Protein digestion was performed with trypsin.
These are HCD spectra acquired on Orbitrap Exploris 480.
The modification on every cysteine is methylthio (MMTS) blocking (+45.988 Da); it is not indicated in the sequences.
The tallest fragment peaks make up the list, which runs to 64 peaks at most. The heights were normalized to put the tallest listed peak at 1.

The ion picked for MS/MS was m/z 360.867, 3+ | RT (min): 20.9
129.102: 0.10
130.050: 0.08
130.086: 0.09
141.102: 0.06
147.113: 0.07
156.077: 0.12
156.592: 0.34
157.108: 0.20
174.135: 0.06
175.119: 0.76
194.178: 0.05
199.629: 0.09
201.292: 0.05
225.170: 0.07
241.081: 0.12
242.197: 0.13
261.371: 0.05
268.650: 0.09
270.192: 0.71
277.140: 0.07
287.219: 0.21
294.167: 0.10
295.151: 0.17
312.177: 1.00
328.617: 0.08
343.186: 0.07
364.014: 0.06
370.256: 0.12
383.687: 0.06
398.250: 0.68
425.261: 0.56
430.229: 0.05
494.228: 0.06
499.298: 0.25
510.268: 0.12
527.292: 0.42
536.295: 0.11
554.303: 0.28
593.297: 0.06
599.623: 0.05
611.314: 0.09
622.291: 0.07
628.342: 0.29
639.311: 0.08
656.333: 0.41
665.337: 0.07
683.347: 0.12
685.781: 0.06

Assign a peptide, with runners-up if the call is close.
RLQEEIHR
Conf.: 99%

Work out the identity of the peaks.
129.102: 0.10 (?)
130.050: 0.08 (?)
130.086: 0.09 (?)
141.102: 0.06 (?)
147.113: 0.07 (?)
156.077: 0.12 (?)
156.592: 0.34 (y2²⁺)
157.108: 0.20 (y1-H2O)
174.135: 0.06 (?)
175.119: 0.76 (y1)
194.178: 0.05 (?)
199.629: 0.09 (b3²⁺)
201.292: 0.05 (?)
225.170: 0.07 (?)
241.081: 0.12 (?)
242.197: 0.13 (a2)
261.371: 0.05 (?)
268.650: 0.09 (y4-H2O²⁺)
270.192: 0.71 (b2)
277.140: 0.07 (?)
287.219: 0.21 (?)
294.167: 0.10 (y2-H2O)
295.151: 0.17 (y2-NH3)
312.177: 1.00 (y2)
328.617: 0.08 (?)
343.186: 0.07 (?)
364.014: 0.06 (?)
370.256: 0.12 (a3)
383.687: 0.06 (?)
398.250: 0.68 (b3)
425.261: 0.56 (y3)
430.229: 0.05 (?)
494.228: 0.06 (?)
499.298: 0.25 (a4)
510.268: 0.12 (b4-NH3)
527.292: 0.42 (b4)
536.295: 0.11 (y4-H2O)
554.303: 0.28 (y4)
593.297: 0.06 (?)
599.623: 0.05 (?)
611.314: 0.09 (?)
622.291: 0.07 (?)
628.342: 0.29 (a5)
639.311: 0.08 (b5-NH3)
656.333: 0.41 (b5)
665.337: 0.07 (y5-H2O)
683.347: 0.12 (y5)
685.781: 0.06 (?)